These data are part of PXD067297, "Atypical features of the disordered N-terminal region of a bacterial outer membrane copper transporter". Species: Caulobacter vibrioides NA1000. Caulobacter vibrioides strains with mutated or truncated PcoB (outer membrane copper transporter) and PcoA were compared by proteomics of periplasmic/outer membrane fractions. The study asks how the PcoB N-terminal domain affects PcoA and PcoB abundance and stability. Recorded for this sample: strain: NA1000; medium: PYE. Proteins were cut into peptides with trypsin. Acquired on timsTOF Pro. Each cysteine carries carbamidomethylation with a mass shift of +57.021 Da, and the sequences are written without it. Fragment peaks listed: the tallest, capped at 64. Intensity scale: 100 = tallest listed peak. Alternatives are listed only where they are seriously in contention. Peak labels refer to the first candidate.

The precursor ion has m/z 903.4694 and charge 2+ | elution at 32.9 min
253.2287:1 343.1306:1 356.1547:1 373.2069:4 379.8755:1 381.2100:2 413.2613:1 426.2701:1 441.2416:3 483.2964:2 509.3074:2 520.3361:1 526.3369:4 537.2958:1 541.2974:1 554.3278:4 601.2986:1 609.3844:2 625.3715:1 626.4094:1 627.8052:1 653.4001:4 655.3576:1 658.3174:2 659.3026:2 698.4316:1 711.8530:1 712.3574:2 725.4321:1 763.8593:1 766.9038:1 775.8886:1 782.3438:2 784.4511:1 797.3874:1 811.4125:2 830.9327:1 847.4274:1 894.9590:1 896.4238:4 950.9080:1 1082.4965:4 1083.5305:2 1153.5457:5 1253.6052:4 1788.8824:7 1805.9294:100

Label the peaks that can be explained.
373.2069 y3 +PEK, 601.2986 y5 +NN, 658.3174 y6 +G, 896.4238 y8 +TH, 1082.4965 y9 +W, 1153.5457 y10 +A, 711.8530 y13++ +GLV, 775.8886 y14++ +Q, 811.4125 y15++ +A, 441.2416 b5, 554.3278 b6 +L, 653.4001 b7 +V, 537.2958 b6-NH3, 526.3369 a6, 894.9590 p-NH3++, 1805.9294 p

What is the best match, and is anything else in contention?
LAAQGLVAWTHGNNPEK, 99%

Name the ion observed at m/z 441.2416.
Ion: b5. m/z: 441.2416. Corresponds to the first 5 residues (LAAQG), charge 1+.

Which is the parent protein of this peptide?
Small ribosomal subunit protein bS16 (rpsP, B8GVS9), residues 76 to 92.